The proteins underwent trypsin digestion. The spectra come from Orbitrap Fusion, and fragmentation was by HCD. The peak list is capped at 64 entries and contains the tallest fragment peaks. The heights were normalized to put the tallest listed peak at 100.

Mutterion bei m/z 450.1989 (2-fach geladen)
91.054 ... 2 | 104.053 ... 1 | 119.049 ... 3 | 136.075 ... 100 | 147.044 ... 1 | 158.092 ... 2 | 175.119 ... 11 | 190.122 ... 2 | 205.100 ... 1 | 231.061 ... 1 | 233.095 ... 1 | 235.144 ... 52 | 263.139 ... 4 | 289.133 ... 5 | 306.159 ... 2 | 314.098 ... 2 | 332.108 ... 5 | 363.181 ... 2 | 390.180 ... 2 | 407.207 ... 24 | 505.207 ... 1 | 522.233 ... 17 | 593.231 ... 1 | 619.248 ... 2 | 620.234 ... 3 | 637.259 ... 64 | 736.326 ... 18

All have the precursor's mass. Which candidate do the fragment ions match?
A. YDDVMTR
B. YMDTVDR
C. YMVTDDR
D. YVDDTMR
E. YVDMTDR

Choose D, YVDDTMR. Count the b and y ions that match: 3 for A, 2 for B, 2 for C, 7 for D and 5 for E.

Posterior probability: 99%
Peak assignments:
m/z 175.119: y1
m/z 306.159: y2
m/z 407.207: y3
m/z 522.233: y4
m/z 637.259: y5
m/z 736.326: y6
m/z 263.139: b2
m/z 158.092: y1-NH3
m/z 289.133: y2-NH3
m/z 390.180: y3-NH3
m/z 505.207: y4-NH3
m/z 619.248: y5-H2O
m/z 620.234: y5-NH3
m/z 235.144: a2
m/z 205.100: TM-CO internal
m/z 231.061: DD internal
m/z 233.095: TM internal
m/z 314.098: DDT-H2O internal
m/z 332.108: DDT internal
m/z 104.053: immonium M
m/z 136.075: immonium Y